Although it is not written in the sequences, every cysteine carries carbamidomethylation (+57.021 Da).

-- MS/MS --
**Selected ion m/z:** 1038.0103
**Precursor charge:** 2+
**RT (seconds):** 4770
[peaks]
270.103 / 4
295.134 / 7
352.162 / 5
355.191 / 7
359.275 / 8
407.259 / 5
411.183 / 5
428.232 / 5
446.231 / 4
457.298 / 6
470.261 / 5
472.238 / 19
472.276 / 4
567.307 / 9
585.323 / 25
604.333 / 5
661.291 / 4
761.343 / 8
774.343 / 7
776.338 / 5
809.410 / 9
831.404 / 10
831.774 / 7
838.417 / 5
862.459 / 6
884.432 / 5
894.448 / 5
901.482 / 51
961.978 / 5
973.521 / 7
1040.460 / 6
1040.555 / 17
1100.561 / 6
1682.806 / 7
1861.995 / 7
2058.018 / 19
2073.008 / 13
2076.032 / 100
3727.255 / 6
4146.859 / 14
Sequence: ESAIALTCEQAPEAMNVLK (0.90)
Modified residues: only the fixed ones; Theoretical neutral mass: 2074.0075 Da; Matched intensity: 25%; Backbone bonds with an ion: 5 of 18; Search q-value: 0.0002; Order taken from the database: E1-A3, I4-A5, T7-E9, Q10-A11, P12-K19
Assignments:
ion	m/z
y8	901.482
y10 +QA	1100.561
y16(2+)	894.448
b5	472.238
b6 +L	585.323
b6-H2O	567.307

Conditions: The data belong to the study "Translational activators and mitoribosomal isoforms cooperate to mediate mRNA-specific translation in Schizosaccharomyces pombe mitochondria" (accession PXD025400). Sample from Schizosaccharomyces pombe 927. Conditions of this sample: material: mitochondria; extract: anti-cMyc immunoprecipitate. Proteins were cut into peptides with trypsin. Note that the instrument was timsTOF Pro.